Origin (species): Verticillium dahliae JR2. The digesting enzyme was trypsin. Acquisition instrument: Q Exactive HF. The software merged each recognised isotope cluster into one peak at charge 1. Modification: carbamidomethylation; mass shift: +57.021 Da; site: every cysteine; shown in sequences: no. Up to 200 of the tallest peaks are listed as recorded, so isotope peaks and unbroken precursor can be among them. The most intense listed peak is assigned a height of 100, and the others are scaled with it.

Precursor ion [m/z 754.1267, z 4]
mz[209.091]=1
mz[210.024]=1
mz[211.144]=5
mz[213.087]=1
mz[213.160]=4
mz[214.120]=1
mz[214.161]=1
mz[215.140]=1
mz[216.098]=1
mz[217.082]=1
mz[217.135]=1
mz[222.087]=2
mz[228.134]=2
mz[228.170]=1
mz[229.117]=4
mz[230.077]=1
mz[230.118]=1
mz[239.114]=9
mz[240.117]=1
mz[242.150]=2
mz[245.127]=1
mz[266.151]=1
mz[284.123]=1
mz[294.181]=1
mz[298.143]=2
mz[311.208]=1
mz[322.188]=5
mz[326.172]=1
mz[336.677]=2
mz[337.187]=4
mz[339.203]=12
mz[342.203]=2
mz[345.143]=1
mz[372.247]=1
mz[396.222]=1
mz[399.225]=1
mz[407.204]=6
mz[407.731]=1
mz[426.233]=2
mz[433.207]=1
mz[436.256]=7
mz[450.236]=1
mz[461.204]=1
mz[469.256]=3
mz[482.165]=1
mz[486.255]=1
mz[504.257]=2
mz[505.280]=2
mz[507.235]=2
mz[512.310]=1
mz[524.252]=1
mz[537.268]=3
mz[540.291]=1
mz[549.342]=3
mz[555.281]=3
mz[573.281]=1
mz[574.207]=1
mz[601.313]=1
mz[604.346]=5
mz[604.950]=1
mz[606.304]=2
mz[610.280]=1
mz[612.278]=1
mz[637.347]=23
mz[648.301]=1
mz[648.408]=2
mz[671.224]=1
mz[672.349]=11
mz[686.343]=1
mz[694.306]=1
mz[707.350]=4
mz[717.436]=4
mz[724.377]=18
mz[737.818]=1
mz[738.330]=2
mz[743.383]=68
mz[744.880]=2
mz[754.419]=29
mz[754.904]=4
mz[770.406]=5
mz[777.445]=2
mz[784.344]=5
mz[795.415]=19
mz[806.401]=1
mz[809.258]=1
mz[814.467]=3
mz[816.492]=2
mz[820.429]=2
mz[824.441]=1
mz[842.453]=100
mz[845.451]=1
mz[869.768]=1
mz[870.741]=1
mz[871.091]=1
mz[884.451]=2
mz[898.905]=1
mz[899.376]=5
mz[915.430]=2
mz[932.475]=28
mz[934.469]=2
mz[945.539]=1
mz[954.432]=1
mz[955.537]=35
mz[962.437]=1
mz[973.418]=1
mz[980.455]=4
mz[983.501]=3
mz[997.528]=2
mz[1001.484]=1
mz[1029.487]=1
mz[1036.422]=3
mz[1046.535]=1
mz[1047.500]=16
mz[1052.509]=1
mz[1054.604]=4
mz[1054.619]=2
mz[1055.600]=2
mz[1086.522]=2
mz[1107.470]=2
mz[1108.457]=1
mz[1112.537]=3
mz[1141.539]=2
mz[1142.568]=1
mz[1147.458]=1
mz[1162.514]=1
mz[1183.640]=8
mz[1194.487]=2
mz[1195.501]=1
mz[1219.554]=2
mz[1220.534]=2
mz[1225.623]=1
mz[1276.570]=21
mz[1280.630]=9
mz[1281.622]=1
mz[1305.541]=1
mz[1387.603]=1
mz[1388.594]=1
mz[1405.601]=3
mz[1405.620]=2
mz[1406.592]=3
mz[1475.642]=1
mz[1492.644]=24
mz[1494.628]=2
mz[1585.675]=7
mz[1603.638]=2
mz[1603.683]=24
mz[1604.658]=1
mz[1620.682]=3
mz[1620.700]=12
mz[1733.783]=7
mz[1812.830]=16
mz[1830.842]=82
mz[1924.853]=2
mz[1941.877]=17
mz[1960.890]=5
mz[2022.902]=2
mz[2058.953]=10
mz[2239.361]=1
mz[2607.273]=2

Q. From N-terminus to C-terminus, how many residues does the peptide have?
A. 29 residues in total.

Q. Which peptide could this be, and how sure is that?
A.
  THPAPPAAVIVEPIQSEGGDN(+0.98)HASPAFFR, 99%

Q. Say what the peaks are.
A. 211.144 [internal PI], 213.160 [internal VI], 214.161 [internal VI isotope], 216.098 [internal QS], 217.082 [internal SE], 229.117 [internal VE], 230.077 [internal GGD], 230.118 [internal VE isotope], 239.114 [b2], 240.117 [b2 isotope], 242.150 [internal IQ], 266.151 [internal PAP], 322.188 [y2], 326.172 [internal VEP], 336.677 [b7^2+], 337.187 [internal APPA], 339.203 [internal PIQ], 342.203 [internal IVE], 345.143 [internal QSE], 407.204 [b4], 426.233 [internal PIQS], 436.256 [internal PPAAV], 469.256 [y3], 504.257 [b5], 505.280 [internal PAPPAA], 524.252 [y9^2+], 540.291 [y4], 549.342 [internal PPAAVI], 555.281 [internal PIQSE], 601.313 [b6], 610.280 [y11^2+], 637.347 [y5], 672.349 [b7], 694.306 [y13-H2O^2+], 707.350 [y6-NH3], 724.377 [y6], 737.818 [y14-H2O^2+], 743.383 [b8], 795.415 [y7], 824.441 [b9-H2O], 842.453 [b9], 869.768 [y25^3+], 932.475 [y8], 955.537 [b10], 980.455 [y18^2+], 1029.487 [y9-H2O], 1047.500 [y9], 1054.604 [b11], 1055.600 [b11 isotope], 1086.522 [y20^2+], 1183.640 [b12], 1219.554 [y11], 1276.570 [y12], 1387.603 [y13-H2O], 1388.594 [y13-NH3], 1405.620 [y13], 1492.644 [y14], 1603.683 [y15-NH3], 1620.700 [y15], 1733.783 [y16], 1812.830 [y17-H2O], 1830.842 [y17], 1941.877 [y18-H2O], 2058.953 [y19], 2607.273 [y25]

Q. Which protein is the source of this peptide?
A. 4-aminobutyrate aminotransferase (BJF96_g4527, A0AA44WIH1), residues 286 to 314 (other genes whose proteins hold it: 1).

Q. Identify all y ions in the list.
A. y2, y3, y4, y5, y6, y7, y8, y9, y11, y12, y13, y14, y15, y16, y17, y18, y19, y20 and y25.

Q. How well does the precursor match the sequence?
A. m/z calculated: 754.1255. Resulting error: +1.6 ppm.